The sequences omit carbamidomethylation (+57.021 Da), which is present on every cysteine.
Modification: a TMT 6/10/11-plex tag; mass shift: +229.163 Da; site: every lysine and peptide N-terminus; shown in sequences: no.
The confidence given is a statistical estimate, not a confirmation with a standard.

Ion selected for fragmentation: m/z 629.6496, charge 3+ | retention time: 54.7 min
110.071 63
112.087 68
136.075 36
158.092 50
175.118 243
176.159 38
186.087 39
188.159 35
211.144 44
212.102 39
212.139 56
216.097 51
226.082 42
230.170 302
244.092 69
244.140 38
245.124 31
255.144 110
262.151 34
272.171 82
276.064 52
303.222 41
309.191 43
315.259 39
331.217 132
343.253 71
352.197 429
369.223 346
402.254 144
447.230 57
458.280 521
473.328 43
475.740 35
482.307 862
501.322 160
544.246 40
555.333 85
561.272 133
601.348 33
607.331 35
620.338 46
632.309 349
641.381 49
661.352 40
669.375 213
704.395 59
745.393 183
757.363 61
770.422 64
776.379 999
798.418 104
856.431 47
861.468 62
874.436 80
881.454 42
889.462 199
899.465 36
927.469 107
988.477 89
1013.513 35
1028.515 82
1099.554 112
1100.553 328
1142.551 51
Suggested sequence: LDPNETNEIANANSR 99%
PTMs: only the fixed ones
Chemical formula: C74[13C]4H128N23[15N]O30
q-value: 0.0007
Source protein: Large ribosomal subunit protein eL19 (RPL19, P84098)
Location: 24-38
Organism: Homo sapiens
Measured neutral mass: 1885.927 Da
Fragment matches: 175.118: y1, 262.151: y2, 447.230: y4, 561.272: y5, 632.309: y6, 745.393: y7, 874.436: y8, 988.477: y9, 343.253: b1, 458.280: b2, 555.333: b3, 669.375: b4, 798.418: b5, 899.465: b6, 1013.513: b7, 1142.551: b8, 158.092: y1-NH3, 244.140: y2-H2O, 245.124: y2-NH3, 544.246: y5-NH3, 856.431: y8-H2O, 881.454: b6-H2O, 315.259: a1, 641.381: a4, 770.422: a5, 112.087: imm. R-NH3, 230.170: tag ion

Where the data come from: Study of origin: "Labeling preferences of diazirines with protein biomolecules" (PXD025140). In terms of species, the sample is from Homo sapiens. Experimental condition: strain: SK-N-SH; material: cells; extract: streptavidin enrichment of probe-labelled proteins, tryptic peptides; fraction: fraction 2. Proteins were digested with trypsin. Recorded with HCD fragmentation (instrument: Orbitrap Fusion).